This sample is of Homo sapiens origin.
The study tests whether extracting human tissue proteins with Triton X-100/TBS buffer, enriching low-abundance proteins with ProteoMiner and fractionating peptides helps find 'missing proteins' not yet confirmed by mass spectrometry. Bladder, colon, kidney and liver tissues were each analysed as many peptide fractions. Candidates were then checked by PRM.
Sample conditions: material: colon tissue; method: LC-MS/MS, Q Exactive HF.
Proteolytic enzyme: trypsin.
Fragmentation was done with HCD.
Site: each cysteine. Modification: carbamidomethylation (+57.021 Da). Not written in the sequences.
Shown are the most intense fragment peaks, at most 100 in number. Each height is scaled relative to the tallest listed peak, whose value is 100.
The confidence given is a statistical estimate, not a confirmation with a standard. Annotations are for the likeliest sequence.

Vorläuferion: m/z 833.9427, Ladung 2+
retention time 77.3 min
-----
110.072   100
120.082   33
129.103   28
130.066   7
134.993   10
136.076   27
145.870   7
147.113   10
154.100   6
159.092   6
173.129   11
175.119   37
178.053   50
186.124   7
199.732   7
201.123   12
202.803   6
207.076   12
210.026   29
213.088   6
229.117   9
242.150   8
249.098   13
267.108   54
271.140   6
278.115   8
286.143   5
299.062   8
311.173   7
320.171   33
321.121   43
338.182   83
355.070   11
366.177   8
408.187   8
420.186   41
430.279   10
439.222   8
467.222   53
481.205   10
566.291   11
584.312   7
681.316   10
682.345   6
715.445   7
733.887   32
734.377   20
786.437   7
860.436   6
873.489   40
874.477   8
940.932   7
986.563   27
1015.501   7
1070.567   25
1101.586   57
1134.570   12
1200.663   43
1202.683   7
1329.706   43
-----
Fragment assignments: 110.072: imm H, 173.129: a2, 175.119: y1, 201.123: b2, 229.117: internal EV, 249.098: internal HE-H2O, 267.108: internal HE, 320.171: b3-H2O, 338.182: b3, 366.177: internal HEV, 430.279: y4, 467.222: b4, 481.205: internal HEVD, 566.291: b5, 681.316: b6, 733.887: y13++, 786.437: y7, 873.489: y8, 986.563: y9, 1101.586: y10, 1200.663: y11, 1329.706: y12
Leading candidate: SIHEVDISNLEAALR
P(correct): 0.99
Other candidates: none
Modifications: none
Error: +1.3 ppm
Bonds covered: 9 of 14
Protein's organism: Homo sapiens
Precursor neutral mass: 1665.871 Da
Order not shown by the fragments: S1-I2, N9-E11, A12-L14